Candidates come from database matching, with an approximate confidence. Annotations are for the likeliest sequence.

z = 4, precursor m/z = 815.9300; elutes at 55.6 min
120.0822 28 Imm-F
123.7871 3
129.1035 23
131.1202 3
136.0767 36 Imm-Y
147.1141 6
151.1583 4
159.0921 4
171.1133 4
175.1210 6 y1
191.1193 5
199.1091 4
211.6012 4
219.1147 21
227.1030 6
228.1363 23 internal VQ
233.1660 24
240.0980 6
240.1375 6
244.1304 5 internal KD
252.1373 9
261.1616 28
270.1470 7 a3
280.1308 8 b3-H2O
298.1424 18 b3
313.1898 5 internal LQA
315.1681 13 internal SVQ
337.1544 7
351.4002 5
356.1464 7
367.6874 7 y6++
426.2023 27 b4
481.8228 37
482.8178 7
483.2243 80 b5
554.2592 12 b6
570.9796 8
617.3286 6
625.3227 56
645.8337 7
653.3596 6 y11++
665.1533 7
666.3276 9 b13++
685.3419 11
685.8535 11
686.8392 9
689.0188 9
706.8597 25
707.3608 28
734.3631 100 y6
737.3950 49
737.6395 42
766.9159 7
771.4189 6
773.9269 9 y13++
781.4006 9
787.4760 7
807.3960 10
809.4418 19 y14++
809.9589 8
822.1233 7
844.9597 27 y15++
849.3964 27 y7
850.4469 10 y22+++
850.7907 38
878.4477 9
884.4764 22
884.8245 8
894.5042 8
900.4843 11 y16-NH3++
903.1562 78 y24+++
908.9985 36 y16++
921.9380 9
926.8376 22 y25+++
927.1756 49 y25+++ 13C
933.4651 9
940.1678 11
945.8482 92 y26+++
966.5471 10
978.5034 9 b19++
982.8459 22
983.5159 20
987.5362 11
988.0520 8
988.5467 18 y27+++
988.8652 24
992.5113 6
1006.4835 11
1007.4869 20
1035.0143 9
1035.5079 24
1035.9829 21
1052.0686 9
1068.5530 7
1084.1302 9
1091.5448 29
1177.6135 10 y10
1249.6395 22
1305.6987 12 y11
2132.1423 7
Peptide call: [-17.0265]-QSVQGAGTSYRNVLQAAIQKSLKDPSNNFR
Match confidence: confident, 99%
Modifications: cyclisation to pyroglutamate on the N-terminus
Formula: C140H226N44O46
Theoretical neutral mass: 3259.6698 Da
Precursor error: +6.5 ppm
Explained intensity: 47%
Bond coverage: 15 of 29
Order taken from the database: Q1-V3, G7-T8, S9-V13, I18-Q19, S21-K23, P25-F29

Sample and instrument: The sample originates from Homo sapiens. Protease used: trypsin. The method of fragmentation was HCD.